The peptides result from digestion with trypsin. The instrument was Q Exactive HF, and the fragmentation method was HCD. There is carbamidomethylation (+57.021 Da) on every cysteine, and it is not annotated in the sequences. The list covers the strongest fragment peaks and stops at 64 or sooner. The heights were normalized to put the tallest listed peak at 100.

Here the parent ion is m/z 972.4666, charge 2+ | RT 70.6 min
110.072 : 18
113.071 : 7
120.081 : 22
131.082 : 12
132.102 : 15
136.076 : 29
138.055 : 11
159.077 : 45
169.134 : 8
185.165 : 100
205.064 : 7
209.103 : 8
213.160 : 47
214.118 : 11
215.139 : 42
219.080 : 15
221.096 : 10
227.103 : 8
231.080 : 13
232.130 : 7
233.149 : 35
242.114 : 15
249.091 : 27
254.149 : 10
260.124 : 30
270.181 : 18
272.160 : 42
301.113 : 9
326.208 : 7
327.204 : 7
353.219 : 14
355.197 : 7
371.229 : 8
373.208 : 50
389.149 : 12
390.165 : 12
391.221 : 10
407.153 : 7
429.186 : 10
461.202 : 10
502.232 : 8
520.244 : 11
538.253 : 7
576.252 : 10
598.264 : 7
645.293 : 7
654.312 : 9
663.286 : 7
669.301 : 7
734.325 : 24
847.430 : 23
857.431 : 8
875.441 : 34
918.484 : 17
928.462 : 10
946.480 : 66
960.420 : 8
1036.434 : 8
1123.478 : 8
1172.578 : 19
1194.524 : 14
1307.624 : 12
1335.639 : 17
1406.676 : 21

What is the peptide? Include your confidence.
#1 VLGTFGYHAPEYAM(+15.99)TGTL (very high)

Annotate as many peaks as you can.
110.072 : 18 H immonium
113.071 : 7 ?
120.081 : 22 F immonium
131.082 : 12 int GT-CO
132.102 : 15 y(1)
136.076 : 29 Y immonium
138.055 : 11 ?
159.077 : 45 int GT
169.134 : 8 ?
185.165 : 100 a(2)
205.064 : 7 ?
209.103 : 8 int HA
213.160 : 47 b(2)
214.118 : 11 ?
215.139 : 42 y(2)-H2O
219.080 : 15 int AM(+15.99)
221.096 : 10 int M(+15.99)T-CO
227.103 : 8 int PE
231.080 : 13 int M(+15.99)T-H2O
232.130 : 7 ?
233.149 : 35 y(2)
242.114 : 15 int TGT-H2O
249.091 : 27 int M(+15.99)T
254.149 : 10 ?
260.124 : 30 int TGT
270.181 : 18 b(3)
272.160 : 42 y(3)-H2O
301.113 : 9 ?
326.208 : 7 ?
327.204 : 7 ?
353.219 : 14 b(4)-H2O
355.197 : 7 ?
371.229 : 8 b(4)
373.208 : 50 y(4)-H2O
389.149 : 12 ?
390.165 : 12 int PEY
391.221 : 10 y(4)
407.153 : 7 ?
429.186 : 10 int GYHA
461.202 : 10 int APEY
502.232 : 8 ?
520.244 : 11 y(5)-H2O
538.253 : 7 y(5)
576.252 : 10 ?
598.264 : 7 ?
645.293 : 7 ?
654.312 : 9 ?
663.286 : 7 ?
669.301 : 7 ?
734.325 : 24 ?
847.430 : 23 ?
857.431 : 8 b(8)-H2O
875.441 : 34 b(8)
918.484 : 17 a(9)
928.462 : 10 b(9)-H2O
946.480 : 66 b(9)
960.420 : 8 ?
1036.434 : 8 ?
1123.478 : 8 ?
1172.578 : 19 b(11)
1194.524 : 14 ?
1307.624 : 12 ?
1335.639 : 17 b(12)
1406.676 : 21 b(13)